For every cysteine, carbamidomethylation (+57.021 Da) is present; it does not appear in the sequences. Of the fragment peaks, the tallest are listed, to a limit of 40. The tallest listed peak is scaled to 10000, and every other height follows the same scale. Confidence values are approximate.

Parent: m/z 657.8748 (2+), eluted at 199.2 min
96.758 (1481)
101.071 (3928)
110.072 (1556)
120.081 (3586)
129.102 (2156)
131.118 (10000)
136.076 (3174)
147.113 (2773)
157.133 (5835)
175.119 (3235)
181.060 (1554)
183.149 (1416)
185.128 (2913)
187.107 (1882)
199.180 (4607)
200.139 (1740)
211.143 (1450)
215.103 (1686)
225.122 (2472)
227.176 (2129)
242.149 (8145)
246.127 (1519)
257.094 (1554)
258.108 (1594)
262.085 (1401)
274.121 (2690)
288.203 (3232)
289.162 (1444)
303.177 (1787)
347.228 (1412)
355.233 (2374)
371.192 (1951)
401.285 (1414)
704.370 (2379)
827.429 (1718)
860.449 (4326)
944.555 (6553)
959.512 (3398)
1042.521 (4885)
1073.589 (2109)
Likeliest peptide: IQEPLFQQLAK
Certainty: probable, 90%
Intensity explained: 31%
Backbone bonds with an ion: 3 of 10
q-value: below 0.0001
Protein: Serine/threonine protein phosphatase 2A regulatory subunit (TRIADDRAFT_27264, B3RZ38)
Protein positions: 336-346
Observed mass: 1313.735 Da
Residues whose order the peaks leave open: I1-Q2, P4-A10
Fragment assignments:
y1	147.113
y8	944.555
y9	1073.589
b2	242.149
b3	371.192
y1-18	129.102
y2-18	200.139
b2-17	225.122
Q immonium	101.071
F immonium	120.081
Probably mixed in: LLQVTNEDLIR [z=2] - y1 175.119, b2 227.176, y2 288.203, b3 355.233, y3 401.285, y7 860.449, y8 959.512

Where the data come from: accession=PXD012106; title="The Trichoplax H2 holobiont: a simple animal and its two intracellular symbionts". Source organism: Trichoplax sp. H2. Protease: trypsin. Note that the data were acquired on Q Exactive with HCD fragmentation.